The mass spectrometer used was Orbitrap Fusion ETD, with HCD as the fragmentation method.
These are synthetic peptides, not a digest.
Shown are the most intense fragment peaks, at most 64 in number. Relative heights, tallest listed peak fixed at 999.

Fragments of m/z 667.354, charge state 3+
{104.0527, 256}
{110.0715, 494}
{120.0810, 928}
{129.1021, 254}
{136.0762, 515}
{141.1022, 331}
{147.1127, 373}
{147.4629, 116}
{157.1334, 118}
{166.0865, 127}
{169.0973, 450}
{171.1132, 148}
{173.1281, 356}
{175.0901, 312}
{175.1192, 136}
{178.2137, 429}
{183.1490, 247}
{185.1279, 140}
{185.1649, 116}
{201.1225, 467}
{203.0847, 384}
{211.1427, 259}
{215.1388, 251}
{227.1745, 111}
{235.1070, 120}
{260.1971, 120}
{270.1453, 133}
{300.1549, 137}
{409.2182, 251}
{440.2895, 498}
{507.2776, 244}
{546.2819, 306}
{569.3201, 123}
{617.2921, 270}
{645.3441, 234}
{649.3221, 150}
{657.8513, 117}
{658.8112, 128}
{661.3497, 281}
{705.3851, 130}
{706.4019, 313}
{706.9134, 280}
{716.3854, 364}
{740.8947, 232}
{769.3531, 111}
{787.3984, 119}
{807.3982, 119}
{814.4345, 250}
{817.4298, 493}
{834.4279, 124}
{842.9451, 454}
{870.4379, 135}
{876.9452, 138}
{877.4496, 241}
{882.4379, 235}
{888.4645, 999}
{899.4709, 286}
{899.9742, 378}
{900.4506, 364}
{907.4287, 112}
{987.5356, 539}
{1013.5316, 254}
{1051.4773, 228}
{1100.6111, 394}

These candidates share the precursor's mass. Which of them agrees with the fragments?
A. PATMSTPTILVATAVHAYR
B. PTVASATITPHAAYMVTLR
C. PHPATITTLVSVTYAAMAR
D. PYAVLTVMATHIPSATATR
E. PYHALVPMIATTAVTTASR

A fits best.

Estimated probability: 0.90
Fragment matches: {"immonium M": 104.0527, "immonium H": 110.0715, "immonium Y": 136.0762, "a2": 141.1022, "b2": 169.0973, "int(VA)": 171.1132, "y1": 175.1192, "int(TI)": 215.1388, "int(IL)": 227.1745, "int(AY)": 235.1070, "b3": 270.1453, "int(TPT)": 300.1549, "y3": 409.2182, "y4": 546.2819, "y5": 645.3441, "p-H2O(3+)": 661.3497, "y13(2+)": 706.4019, "y13(2+) isotope": 706.9134, "y6": 716.3854, "b8-H2O": 769.3531, "y7": 817.4298, "b9-H2O": 882.4379, "y8": 888.4645, "b9": 900.4506, "y9": 987.5356, "b10": 1013.5316, "y10": 1100.6111}